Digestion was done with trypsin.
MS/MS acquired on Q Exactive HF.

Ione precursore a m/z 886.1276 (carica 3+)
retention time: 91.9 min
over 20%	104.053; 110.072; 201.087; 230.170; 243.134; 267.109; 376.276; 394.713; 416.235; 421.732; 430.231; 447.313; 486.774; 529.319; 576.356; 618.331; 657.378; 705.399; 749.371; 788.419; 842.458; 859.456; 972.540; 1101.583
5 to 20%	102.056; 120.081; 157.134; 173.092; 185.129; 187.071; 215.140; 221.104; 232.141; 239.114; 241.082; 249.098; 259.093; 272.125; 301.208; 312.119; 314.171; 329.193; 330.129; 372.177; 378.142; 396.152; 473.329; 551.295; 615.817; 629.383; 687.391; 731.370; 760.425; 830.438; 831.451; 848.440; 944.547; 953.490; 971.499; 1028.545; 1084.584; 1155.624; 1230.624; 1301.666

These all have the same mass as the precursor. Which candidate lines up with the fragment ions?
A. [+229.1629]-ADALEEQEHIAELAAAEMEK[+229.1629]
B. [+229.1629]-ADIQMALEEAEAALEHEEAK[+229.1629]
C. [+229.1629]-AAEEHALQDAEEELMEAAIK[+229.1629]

Option B: [+229.1629]-ADIQMALEEAEAALEHEEAK[+229.1629]. b and y ions matched to peaks: 3 for A, 19 for B and 2 for C.

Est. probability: 0.99
Fragment matches:
- 376.28: y1 +K[+229.1629]
- 447.31: y2 +A
- 576.36: y3 +E
- 705.40: y4 +E
- 842.46: y5 +H
- 421.73: y5^2
- 971.50: y6 +E
- 1084.58: y7 +L
- 1155.62: y8 +A
- 301.21: b1 +[+229.1629]-A
- 416.24: b2 +D
- 529.32: b3 +I
- 657.38: b4 +Q
- 788.42: b5 +M
- 859.46: b6 +A
- 972.54: b7 +L
- 1101.58: b8 +E
- 1230.62: b9 +E
- 1301.67: b10 +A
- 687.39: y4-H2O
- 953.49: y6-H2O
- 629.38: a4
- 760.43: a5
- 944.55: a7
- 157.13: internal AL-CO
- 173.09: internal EA-CO
- 185.13: internal AL
- 201.09: internal EA
- 215.14: internal LE-CO
- 239.11: internal EH-CO
- 241.08: internal EE-H2O
- 243.13: internal LE
- 249.10: internal EH-H2O
- 259.09: internal EE
- 267.11: internal EH
- 272.13: internal AEA
- 312.12: internal EEA-H2O
- 314.17: internal ALE
- 330.13: internal EEA
- 372.18: internal LEE
- 378.14: internal EHE-H2O
- 396.15: internal EHE
- 102.06: immonium E
- 104.05: immonium M
- 110.07: immonium H
- 230.17: intact tag
Looks chimeric with: [+229.1629]-TASEMVLADDNFSTIVAAVEEGR (3+, m/z 885.45): y2 232.14, b4 618.33, y7 731.37, b5 749.37, y8 830.44, b6 848.44